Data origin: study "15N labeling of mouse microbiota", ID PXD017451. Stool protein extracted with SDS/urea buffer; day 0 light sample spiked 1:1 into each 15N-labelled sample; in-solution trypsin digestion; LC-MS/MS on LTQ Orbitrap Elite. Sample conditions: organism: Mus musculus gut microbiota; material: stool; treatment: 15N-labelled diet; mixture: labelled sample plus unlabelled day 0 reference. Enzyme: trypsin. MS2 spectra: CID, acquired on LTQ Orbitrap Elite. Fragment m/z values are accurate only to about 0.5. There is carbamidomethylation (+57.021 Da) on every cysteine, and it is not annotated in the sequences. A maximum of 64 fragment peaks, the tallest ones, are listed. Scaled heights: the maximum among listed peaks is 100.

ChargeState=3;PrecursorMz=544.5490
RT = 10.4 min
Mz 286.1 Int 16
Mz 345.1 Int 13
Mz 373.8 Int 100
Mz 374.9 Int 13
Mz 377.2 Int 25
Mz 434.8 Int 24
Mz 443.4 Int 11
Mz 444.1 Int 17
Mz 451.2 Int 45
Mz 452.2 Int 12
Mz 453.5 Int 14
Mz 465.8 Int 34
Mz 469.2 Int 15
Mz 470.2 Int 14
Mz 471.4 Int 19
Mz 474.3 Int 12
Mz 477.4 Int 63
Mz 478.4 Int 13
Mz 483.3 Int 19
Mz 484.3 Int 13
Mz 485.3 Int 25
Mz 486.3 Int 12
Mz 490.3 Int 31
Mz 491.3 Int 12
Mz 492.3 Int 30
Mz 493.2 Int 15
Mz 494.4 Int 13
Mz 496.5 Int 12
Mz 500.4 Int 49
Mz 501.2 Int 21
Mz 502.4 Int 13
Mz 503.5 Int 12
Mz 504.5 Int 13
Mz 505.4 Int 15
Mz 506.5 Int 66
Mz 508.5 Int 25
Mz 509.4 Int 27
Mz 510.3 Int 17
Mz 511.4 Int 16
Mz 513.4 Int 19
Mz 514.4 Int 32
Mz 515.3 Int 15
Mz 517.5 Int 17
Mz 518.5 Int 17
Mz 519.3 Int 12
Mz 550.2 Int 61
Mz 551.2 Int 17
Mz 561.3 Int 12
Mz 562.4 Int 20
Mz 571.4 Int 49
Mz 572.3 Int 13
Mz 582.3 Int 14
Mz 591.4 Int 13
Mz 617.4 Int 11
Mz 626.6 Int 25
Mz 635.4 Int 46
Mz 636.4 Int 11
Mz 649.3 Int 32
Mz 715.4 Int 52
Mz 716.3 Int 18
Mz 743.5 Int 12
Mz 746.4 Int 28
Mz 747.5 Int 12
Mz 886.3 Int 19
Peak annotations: y(4)+ (451.2) | y(5)+ (550.2) | y(6)+ (649.3) | y(7)+ (746.4) | y(7)++ (373.8) | y(10)++ (474.3) | y(12)++ (571.4) | y(13)++ (635.4) | y(14)++ (715.4) | b(9)+ (886.3) | b(10)++ (492.3) | b(12)++ (591.4) | b(15)++ (743.5) | b(3)-H2O+ (345.1) | y(4)+ isotope (452.2) | y(5)+ isotope (551.2) | y(7)+ isotope (747.5)
Call: DSCQGDSGGPVVCSGK and a sodium ion in place of a proton (+21.982 Da), position not fixed by the fragments
Certainty: probable